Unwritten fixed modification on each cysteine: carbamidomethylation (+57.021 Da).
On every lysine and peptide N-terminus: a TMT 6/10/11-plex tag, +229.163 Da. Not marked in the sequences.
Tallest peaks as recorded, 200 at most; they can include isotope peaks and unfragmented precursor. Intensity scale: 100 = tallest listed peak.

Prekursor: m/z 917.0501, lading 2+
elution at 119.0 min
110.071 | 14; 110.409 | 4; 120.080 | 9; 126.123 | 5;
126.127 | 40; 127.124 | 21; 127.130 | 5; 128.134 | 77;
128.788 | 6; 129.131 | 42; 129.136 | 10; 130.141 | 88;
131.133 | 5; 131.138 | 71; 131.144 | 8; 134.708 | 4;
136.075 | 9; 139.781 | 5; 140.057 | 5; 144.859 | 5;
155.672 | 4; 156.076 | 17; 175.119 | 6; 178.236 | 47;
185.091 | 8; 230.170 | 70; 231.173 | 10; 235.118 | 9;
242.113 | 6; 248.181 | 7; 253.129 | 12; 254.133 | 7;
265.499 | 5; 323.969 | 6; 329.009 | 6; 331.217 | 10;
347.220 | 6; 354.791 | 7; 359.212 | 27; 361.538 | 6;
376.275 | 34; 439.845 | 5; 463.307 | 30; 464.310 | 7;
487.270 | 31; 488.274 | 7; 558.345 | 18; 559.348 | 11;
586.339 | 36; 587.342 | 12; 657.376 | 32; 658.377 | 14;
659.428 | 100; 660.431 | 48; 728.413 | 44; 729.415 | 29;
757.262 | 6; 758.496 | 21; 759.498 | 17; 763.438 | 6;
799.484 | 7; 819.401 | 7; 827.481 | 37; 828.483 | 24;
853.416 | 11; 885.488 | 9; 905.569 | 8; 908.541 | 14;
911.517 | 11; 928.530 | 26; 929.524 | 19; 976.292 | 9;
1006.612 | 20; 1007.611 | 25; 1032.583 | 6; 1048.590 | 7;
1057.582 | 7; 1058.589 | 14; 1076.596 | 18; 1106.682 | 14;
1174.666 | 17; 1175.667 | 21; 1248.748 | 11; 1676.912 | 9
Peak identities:
ion	m/z
immonium F	120.080
reporter	126.123
reporter	126.127
reporter	127.124
reporter	127.130
reporter	128.134
reporter	129.131
reporter	129.136
reporter	130.141
reporter	131.133
reporter	131.138
reporter	131.144
tag ion	230.170
tag ion M+1	231.173
a1	331.217
b1	359.212
y1	376.275
y2	463.307
y2 M+1	464.310
b2	487.270
b2 M+1	488.274
a3	558.345
a3 M+1	559.348
b3	586.339
b3 M+1	587.342
b4	657.376
b4 M+1	658.377
y4	659.428
y4 M+1	660.431
b5	728.413
b5 M+1	729.415
y5	758.496
y5 M+1	759.498
a6	799.484
b6	827.481
b6 M+1	828.483
y6	905.569
precursor-NH3++	908.541
b7	928.530
b7 M+1	929.524
y7	1006.612
b8-H2O	1057.582
b9	1174.666
b9 M+1	1175.667
Top hit: EQVAAVTFVPVSK
Probability correct: 99%
Mods: only the fixed ones
Molecular formula: C79[13C]8H143N17[15N]2O23
Theoretical neutral mass: 1832.0813 Da
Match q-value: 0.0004
Organism: Felis catus
Neutral mass: 1832.086 Da
Order not fixed by the main ion series: P10-V11

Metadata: The sample was taken from Felis catus. Sample details: material: kidney cortex. Protease used: trypsin. Data were collected on Orbitrap Fusion Lumos.